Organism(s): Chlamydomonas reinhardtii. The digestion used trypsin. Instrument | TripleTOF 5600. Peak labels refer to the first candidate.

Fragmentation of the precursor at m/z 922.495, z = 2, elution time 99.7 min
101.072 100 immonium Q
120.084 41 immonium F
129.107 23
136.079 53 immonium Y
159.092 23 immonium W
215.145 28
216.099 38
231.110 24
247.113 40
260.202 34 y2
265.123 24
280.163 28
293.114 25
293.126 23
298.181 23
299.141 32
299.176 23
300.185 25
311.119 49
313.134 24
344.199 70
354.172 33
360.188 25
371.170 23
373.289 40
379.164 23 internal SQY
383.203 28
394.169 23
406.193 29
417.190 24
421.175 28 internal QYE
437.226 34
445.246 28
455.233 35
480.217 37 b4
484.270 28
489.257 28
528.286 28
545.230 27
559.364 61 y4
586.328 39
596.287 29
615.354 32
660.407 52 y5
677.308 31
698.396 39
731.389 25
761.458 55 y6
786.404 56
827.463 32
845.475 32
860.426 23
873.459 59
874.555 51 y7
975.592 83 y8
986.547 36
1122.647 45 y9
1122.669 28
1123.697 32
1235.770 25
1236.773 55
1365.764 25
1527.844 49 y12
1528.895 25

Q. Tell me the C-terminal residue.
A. That is lysine (K).

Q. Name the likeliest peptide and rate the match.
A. TSQYELFTLTTWLLK
Confidence: 0.99

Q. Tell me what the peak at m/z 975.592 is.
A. At m/z 975.592 the ion is y8, which denotes the last 8 residues (TLTTWLLK), charge 1+.

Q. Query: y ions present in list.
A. y2, y4, y5, y6, y7, y8, y9 and y12.